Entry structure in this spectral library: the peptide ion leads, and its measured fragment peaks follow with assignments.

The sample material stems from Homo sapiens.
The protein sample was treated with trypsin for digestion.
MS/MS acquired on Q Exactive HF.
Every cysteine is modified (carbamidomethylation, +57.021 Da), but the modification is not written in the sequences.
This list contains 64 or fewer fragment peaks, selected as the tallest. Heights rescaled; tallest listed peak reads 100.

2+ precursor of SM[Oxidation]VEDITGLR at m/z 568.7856
110.072,2.7 112.087,2.0 [imm(R-NH3)] 120.081,10.9
129.102,6.3 130.086,2.0 136.040,31.5
136.076,6.1 137.047,6.6 143.082,19.3
147.113,3.4 153.066,3.1 154.050,86.6
155.118,2.6 158.093,3.7 [y1-NH3] 159.093,1.9
171.077,26.4 [b2-CH4SO] 175.119,20.7 [y1] 183.114,1.8
187.144,1.8 [internal-IT-CO] 199.181,1.9 200.038,22.8
201.124,5.3 [internal-VE-CO] 215.140,2.0 [internal-IT] 217.063,1.9 [b2-H2O]
218.049,15.8 219.117,5.3 [internal-M[Oxidation]V-CO] 229.119,4.1 [internal-VE]
233.166,3.6 235.075,78.0 [b2] 237.072,1.8
242.151,6.0 247.111,2.6 [internal-M[Oxidation]V] 270.146,5.8 [b3-CH4SO]
288.203,2.0 [y2] 316.132,2.0 [b3-H2O] 323.688,4.8
328.199,3.2 [y3-NH3] 334.144,11.8 [b3] 344.147,4.1 [internal-VED]
345.226,8.7 [y3] 399.188,1.9 [b4-CH4SO] 429.246,5.9 [y4-NH3]
446.273,19.9 [y4] 493.269,2.4 519.794,5.0
522.286,1.8 527.782,3.6 536.786,11.0 [p-CH4SO^2]
549.320,1.8 559.358,33.5 [y5] 578.213,1.8 [b5]
615.332,3.2 657.366,1.8 659.371,1.8
674.385,41.1 [y6] 730.408,2.8 785.418,8.0 [y7-H2O]
803.428,71.0 [y7] 813.430,2.3 877.445,1.8
884.492,2.3 [y8-H2O] 885.484,2.5 902.496,100.0 [y8]
912.479,4.0
Probability correct: 99%

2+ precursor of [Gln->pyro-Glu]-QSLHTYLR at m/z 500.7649
110.072,100.0 [imm(H)] 112.087,6.0 [imm(R-NH3)] 115.087,4.7
120.081,32.0 129.103,33.9 130.087,11.8
131.118,14.6 136.076,13.4 [imm(Y)] 141.066,4.5
143.118,10.9 147.113,20.2 157.134,16.4
158.093,22.9 [y1-NH3] 159.077,4.5 169.134,4.4
171.113,6.3 173.129,11.0 [internal-SL-CO] 175.119,51.4 [y1]
183.149,4.5 185.165,5.0 186.087,9.2
186.124,7.2 187.145,11.8 197.129,5.7
201.124,4.5 [internal-SL] 213.161,8.7 215.139,6.2
223.156,4.9 [internal-LH-CO] 225.123,5.4 239.115,6.0 [internal-HT]
242.150,8.1 251.150,5.3 [internal-LH] 271.176,9.5 [y2-NH3]
285.157,9.0 288.204,9.8 [y2] 317.221,6.5
321.177,4.5 336.186,41.0 [y5-H2O^2] 345.190,34.2 [y5^2]
421.220,31.2 [a4] 435.241,4.9 441.272,9.0
446.262,4.5 449.214,19.5 [b4] 451.268,27.7 [y3]
491.761,36.9 [p-H2O^2] 505.298,5.8 514.806,7.8
532.250,5.4 [b5-H2O] 534.304,5.5 [y4-H2O] 550.264,9.1 [b5]
552.316,84.5 [y4] 559.349,4.8 562.302,6.0
604.371,7.4 671.365,6.1 [y5-H2O] 689.376,28.1 [y5]
695.313,5.9 [b6-H2O] 713.329,5.0 [b6] 717.455,9.3
759.426,17.5 816.514,5.0 870.465,7.8
887.498,6.3
Probability correct: 99%